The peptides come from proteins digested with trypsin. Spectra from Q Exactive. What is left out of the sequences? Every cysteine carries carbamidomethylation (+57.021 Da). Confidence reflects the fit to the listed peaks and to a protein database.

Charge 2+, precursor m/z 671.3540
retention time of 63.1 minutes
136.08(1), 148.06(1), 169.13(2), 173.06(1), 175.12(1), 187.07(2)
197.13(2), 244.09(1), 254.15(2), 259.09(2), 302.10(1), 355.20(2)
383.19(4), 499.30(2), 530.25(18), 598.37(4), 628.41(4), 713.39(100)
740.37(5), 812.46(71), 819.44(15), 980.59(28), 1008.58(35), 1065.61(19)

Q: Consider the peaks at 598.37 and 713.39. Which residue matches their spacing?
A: Difference 115.02, in line with aspartate (D) (residue mass 115.03).

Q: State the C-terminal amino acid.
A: E = glutamate.

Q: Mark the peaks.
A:
148.06 y1+
530.25 y5+
499.30 b5+
598.37 b6+
713.39 b7+
812.46 b8+
1008.58 b10+
1065.61 b11+
259.09 y2-H2O+
980.59 a10+
169.13 int(VP-CO)
187.07 int(GE)
197.13 int(VP)
254.15 int(PVG)
383.19 int(PVGE)

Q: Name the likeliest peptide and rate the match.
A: RTGAIVDVPVGEE, probability 0.99